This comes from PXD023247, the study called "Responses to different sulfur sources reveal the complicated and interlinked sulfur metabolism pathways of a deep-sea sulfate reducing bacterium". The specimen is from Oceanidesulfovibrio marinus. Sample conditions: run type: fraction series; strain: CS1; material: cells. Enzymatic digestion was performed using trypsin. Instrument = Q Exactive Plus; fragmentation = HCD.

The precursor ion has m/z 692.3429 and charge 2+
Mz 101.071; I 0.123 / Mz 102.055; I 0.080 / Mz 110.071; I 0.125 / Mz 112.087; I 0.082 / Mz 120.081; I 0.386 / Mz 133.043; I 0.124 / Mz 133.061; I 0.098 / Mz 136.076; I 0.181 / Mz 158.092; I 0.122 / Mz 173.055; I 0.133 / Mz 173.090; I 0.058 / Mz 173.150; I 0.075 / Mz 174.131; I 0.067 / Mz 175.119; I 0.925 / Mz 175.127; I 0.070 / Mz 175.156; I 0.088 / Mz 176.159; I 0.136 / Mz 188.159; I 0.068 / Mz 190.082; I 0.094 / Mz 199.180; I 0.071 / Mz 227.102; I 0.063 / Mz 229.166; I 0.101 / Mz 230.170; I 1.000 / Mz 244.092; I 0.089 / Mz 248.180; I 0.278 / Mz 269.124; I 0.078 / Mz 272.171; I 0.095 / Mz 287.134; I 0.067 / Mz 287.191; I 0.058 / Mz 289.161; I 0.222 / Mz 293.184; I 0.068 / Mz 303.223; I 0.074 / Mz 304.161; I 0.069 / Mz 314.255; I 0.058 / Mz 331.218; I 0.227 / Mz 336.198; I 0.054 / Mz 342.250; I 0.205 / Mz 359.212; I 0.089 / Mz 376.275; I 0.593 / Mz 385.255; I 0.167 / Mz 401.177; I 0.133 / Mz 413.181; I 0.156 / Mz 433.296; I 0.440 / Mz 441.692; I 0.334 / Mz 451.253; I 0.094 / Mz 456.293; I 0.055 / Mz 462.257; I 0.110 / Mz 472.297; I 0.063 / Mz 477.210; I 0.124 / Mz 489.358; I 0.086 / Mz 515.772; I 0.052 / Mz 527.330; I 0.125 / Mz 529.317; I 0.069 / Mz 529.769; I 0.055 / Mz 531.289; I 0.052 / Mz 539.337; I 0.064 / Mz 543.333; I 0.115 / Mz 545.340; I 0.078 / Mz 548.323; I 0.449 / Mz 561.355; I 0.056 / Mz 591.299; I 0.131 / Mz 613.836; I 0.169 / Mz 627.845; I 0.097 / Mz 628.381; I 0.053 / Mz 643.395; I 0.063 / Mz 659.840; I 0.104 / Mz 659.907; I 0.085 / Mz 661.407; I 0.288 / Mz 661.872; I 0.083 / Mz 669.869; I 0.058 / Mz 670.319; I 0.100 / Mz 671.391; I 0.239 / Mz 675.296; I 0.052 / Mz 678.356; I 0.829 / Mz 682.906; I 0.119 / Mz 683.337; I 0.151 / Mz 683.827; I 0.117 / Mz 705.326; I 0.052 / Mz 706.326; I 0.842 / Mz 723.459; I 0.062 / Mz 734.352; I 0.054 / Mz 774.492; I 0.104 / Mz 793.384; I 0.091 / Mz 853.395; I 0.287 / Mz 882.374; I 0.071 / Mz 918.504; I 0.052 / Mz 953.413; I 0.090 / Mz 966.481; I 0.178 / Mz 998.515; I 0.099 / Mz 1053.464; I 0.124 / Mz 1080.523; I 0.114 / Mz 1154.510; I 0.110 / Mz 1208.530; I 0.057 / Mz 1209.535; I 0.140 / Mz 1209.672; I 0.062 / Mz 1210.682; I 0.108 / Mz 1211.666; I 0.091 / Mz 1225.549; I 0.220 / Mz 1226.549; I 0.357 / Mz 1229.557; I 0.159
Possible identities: {"(tmt)-TMEDFLNER": "very high"}
Modified residues: a TMT 6/10/11-plex tag on the N-terminus; Calculated mass: 1382.6703 Da; Matched intensity: 39%; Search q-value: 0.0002
Ion assignments: immonium E (102.055) | immonium R-NH3 (112.087) | immonium F (120.081) | y1-NH3 (158.092) | y1 (175.119) | intact tag (230.170) | y2-NH3 (287.134) | a1 (303.223) | y2 (304.161) | b1 (331.218) | y3-NH3 (401.177) | b2 (462.257) | y4 (531.289) | b3 (591.299) | y5 (678.356) | p-H2O++ (683.337) | p-NH3++ (683.827) | b4 (706.326) | y6 (793.384) | b5 (853.395) | b6 (966.481) | y8 (1053.464) | b7 (1080.523)